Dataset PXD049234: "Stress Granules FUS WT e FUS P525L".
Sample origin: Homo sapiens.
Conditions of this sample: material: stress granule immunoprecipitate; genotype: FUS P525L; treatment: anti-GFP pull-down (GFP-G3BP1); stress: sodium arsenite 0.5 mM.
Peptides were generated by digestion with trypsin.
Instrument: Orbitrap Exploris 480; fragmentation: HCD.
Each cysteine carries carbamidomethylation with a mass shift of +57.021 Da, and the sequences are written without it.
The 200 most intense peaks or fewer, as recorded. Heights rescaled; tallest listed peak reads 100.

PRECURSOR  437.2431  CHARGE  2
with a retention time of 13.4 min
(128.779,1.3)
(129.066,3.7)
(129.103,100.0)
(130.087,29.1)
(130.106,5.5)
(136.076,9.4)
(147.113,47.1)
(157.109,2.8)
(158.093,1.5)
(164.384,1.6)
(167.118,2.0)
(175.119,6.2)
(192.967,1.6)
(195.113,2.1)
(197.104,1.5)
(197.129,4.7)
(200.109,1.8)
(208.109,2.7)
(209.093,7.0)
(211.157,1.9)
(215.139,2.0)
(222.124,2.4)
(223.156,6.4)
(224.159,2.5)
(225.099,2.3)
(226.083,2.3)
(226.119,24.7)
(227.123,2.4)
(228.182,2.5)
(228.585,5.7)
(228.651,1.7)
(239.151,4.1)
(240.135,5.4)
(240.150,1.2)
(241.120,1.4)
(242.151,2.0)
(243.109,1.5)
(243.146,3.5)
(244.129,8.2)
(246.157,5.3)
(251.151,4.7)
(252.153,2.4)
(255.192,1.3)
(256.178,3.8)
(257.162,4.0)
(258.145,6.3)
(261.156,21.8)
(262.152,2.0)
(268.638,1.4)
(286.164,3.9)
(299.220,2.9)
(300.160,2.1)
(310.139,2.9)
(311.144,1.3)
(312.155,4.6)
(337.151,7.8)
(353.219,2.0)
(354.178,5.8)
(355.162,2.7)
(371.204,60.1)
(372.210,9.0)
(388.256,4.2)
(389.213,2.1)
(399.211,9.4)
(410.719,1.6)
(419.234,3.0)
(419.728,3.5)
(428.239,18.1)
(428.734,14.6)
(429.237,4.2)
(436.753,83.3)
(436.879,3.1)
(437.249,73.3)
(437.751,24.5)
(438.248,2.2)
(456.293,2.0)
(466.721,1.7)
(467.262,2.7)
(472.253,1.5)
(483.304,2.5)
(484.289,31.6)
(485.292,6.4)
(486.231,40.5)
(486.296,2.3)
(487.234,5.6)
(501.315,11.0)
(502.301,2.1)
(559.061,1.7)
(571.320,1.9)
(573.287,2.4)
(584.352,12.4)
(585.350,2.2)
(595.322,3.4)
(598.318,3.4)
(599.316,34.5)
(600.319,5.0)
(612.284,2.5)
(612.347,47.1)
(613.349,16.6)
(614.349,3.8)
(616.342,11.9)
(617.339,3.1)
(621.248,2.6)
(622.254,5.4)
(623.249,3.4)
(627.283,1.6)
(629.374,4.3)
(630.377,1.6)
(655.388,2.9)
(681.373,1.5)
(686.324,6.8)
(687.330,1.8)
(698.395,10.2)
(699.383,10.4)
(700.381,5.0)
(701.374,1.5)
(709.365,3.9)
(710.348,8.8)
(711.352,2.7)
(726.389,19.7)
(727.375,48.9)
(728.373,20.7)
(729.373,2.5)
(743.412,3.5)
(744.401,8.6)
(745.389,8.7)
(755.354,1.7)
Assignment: VRDDLQK
Confidence in the match: 60%
Peak labels:
y1-H2O+: 129.10
y1-NH3+: 130.09
y1-H2O+ isotope: 130.11
y1+: 147.11
a2+: 228.18
b2-NH3+: 239.15
b2+: 256.18
y2-H2O+: 257.16
y2-NH3+: 258.15
b5++: 300.16
b3-NH3+: 354.18
b3+: 371.20
b3+ isotope: 372.21
y3+: 388.26
parent-H2O++: 428.24
parent-NH3++: 428.73
parent-NH3++ isotope: 429.24
b4+: 486.23
b4+ isotope: 487.23
a5+: 571.32
b5+: 599.32
b5+ isotope: 600.32
a6+: 699.38
a6+ isotope: 700.38
b6-H2O+: 709.37
b6-NH3+: 710.35
b6-NH3+ isotope: 711.35
b6+: 727.38
b6+ isotope: 728.37
b6+ 2nd isotope: 729.37